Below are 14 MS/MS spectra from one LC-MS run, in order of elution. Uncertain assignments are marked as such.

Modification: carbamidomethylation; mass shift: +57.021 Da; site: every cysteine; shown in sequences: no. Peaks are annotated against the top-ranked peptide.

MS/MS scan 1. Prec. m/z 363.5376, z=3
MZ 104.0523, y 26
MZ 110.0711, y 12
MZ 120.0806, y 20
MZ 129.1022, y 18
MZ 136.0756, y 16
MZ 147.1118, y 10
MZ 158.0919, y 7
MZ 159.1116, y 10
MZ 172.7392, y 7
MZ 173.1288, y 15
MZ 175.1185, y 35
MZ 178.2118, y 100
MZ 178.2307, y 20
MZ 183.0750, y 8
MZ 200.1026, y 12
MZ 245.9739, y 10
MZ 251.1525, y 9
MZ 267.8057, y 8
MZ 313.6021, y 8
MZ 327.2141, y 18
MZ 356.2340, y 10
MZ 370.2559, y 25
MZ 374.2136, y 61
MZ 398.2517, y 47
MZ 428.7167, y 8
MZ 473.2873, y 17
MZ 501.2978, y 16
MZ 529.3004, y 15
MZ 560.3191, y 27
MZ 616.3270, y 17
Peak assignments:
104.0523 imm(M)
120.0806 b2-NH3 2+
158.0919 y1-NH3
175.1185 y1
200.1026 internal-AQ
327.2141 b3
370.2559 a4
374.2136 y3
398.2517 b4
473.2873 y4
501.2978 a5
529.3004 b5
560.3191 y5
616.3270 b6
Candidate: RVAAMSVAQR - probable, 95%

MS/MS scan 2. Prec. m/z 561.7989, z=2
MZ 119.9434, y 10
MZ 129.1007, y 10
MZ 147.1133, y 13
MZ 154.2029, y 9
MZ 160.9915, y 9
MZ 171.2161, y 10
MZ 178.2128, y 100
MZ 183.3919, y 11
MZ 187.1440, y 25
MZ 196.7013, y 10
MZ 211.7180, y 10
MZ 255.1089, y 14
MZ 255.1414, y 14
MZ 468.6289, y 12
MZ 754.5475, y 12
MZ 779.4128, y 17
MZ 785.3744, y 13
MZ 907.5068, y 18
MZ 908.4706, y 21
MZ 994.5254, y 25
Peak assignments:
129.1007 y1-H2O
147.1133 y1
779.4128 y7
907.5068 y8
994.5254 y9
Candidate: QSKTGNNFVK - probable, 90%

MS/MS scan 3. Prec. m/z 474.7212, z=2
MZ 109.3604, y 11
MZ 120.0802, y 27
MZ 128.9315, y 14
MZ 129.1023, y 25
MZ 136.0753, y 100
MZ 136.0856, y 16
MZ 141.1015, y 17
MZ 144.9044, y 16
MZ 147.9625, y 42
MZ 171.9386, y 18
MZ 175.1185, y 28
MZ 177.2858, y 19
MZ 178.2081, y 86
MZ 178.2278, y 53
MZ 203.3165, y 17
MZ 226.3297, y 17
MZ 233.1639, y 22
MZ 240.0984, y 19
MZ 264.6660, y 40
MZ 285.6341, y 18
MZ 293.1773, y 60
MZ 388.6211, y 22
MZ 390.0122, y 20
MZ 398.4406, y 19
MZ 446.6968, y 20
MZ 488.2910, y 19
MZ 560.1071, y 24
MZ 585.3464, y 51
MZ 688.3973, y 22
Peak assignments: no ion series assigned
Candidate: unidentified

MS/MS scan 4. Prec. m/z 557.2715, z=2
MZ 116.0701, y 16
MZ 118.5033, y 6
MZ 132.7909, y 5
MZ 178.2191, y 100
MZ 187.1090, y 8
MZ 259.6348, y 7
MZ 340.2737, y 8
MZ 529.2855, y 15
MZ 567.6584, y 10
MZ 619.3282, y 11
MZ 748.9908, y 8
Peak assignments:
116.0701 y1
187.1090 y2
Candidate: QAPEK[GG]QMAP - favoured, 65%; other - outside chance, 35%

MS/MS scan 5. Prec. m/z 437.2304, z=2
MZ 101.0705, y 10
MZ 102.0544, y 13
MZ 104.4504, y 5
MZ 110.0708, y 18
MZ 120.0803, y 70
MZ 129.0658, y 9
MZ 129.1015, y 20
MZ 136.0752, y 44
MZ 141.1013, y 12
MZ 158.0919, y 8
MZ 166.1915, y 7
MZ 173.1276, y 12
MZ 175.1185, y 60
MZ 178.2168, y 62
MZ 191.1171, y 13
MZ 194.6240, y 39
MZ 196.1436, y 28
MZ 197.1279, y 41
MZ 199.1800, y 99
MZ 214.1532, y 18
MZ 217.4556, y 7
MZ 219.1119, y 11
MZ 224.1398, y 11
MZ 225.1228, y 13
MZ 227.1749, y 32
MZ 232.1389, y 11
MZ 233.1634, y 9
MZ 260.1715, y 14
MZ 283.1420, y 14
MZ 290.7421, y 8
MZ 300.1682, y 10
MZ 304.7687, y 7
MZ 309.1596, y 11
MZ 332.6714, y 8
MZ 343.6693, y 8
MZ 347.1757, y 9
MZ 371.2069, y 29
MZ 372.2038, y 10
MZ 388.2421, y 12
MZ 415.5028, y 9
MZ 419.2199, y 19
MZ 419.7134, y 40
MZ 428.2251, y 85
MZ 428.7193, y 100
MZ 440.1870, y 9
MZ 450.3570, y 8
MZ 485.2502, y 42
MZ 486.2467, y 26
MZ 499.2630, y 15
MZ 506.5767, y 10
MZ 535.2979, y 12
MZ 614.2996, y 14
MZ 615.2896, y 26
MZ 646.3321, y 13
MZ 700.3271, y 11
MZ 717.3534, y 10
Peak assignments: no ion series assigned
Candidate: unknown

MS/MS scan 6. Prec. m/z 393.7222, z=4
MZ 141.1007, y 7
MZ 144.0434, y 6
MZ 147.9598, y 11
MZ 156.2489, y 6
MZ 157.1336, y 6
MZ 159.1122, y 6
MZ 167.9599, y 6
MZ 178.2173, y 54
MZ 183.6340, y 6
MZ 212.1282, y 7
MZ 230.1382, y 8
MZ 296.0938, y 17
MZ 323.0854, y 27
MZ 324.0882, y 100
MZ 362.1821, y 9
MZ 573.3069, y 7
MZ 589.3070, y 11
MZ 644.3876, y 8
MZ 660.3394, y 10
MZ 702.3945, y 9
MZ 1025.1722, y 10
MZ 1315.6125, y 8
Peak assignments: no ion series assigned
Candidate: not identified

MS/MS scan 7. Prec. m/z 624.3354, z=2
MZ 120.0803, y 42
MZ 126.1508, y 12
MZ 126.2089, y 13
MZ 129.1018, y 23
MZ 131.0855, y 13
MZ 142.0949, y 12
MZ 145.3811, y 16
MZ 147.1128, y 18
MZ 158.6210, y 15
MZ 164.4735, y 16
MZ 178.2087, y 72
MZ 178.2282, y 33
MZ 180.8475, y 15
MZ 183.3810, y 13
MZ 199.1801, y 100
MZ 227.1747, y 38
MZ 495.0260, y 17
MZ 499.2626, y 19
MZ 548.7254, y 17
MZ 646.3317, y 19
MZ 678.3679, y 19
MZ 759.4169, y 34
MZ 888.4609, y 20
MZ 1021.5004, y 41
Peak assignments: no ion series assigned
Candidate: no peptide assigned

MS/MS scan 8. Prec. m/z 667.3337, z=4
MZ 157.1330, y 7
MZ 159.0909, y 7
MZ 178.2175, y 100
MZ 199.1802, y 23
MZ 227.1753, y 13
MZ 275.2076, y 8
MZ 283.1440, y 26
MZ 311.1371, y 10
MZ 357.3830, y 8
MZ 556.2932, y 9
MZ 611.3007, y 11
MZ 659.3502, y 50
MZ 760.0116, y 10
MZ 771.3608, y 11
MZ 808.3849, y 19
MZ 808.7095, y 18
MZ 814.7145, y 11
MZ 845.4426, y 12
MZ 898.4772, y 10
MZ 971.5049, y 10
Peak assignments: no ion series assigned
Candidate: none found

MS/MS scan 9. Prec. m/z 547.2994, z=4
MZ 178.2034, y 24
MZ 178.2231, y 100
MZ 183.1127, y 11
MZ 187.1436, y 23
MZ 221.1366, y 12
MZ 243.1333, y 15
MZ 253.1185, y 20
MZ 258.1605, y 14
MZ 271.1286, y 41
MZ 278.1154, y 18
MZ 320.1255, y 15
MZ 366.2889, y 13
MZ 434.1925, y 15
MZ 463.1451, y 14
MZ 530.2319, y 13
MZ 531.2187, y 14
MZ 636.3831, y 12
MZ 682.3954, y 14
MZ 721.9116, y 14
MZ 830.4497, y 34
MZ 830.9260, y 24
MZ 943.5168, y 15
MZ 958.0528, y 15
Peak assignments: no ion series assigned
Candidate: no confident match

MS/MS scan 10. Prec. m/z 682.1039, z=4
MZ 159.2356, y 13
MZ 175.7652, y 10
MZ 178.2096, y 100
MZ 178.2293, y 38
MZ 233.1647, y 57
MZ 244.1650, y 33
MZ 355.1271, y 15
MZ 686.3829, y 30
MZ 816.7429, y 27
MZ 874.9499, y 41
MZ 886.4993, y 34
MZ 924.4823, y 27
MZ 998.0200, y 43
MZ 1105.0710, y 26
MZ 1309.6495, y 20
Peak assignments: no ion series assigned
Candidate: no reliable match

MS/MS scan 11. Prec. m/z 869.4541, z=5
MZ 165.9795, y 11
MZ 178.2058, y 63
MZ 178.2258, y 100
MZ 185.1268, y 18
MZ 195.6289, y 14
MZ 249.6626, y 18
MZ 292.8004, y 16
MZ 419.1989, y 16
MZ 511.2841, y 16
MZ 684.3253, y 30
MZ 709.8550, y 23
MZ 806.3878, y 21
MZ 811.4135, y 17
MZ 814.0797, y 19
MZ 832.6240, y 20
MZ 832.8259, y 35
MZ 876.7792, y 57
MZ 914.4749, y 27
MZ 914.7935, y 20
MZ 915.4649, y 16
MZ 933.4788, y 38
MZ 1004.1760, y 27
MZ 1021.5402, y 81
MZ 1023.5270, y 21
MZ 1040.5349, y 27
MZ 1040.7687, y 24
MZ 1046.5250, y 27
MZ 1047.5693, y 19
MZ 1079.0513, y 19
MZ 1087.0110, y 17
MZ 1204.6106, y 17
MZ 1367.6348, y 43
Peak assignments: no ion series assigned
Candidate: no confident match

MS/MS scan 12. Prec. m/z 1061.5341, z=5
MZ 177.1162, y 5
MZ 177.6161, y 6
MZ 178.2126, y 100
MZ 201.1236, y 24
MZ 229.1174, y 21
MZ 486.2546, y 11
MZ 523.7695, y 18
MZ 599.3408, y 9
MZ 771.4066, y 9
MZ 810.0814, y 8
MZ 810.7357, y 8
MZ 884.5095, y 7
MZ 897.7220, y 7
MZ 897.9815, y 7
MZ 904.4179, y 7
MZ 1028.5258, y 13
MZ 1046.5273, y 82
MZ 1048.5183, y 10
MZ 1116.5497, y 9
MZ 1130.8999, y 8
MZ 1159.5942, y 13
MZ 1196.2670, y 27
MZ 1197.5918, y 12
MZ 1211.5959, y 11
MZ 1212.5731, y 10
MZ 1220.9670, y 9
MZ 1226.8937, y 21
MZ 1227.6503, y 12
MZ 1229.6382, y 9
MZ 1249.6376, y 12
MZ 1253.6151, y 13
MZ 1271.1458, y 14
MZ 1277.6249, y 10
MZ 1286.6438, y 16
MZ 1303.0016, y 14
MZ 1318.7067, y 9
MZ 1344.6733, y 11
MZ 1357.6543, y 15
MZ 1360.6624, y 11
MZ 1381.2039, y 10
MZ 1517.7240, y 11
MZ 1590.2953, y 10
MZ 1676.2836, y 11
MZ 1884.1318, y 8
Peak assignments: no ion series assigned
Candidate: no confident match

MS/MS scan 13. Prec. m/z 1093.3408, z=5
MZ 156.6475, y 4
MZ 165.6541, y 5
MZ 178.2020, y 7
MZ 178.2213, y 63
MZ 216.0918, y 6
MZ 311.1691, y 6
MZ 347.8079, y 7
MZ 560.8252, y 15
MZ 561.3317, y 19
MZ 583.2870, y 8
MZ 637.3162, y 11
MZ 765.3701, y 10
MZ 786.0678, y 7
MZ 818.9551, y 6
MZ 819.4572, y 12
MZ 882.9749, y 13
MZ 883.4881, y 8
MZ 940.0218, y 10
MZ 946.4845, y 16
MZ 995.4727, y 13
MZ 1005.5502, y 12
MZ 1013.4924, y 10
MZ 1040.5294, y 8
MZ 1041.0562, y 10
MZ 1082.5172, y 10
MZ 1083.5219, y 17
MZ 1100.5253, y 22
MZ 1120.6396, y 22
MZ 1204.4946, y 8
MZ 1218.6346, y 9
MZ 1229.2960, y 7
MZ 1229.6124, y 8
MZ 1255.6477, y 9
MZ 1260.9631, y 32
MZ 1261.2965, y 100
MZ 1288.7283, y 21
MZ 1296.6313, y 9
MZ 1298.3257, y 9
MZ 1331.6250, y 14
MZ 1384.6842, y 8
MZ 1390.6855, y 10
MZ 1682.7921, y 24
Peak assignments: no ion series assigned
Candidate: unknown

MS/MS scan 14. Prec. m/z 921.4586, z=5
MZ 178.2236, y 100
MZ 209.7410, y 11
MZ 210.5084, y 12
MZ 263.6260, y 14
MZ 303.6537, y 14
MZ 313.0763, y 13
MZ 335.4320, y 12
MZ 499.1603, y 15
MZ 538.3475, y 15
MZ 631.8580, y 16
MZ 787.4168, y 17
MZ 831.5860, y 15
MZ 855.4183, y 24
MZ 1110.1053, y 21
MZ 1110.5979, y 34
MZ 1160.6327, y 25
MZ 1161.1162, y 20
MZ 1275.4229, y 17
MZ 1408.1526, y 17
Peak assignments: no ion series assigned
Candidate: unidentified

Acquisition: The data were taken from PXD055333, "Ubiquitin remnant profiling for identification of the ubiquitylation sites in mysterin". Origin (species): Homo sapiens. Sample conditions: strain: HEK293T; material: cells; genotype: mysterin ATPase mutant (K2426A/K2775A) overexpression; extract: K-ε-GG ubiquitin remnant peptide enrichment. Proteolysis was carried out with trypsin. Instrument: Orbitrap Fusion Lumos; fragmentation: HCD.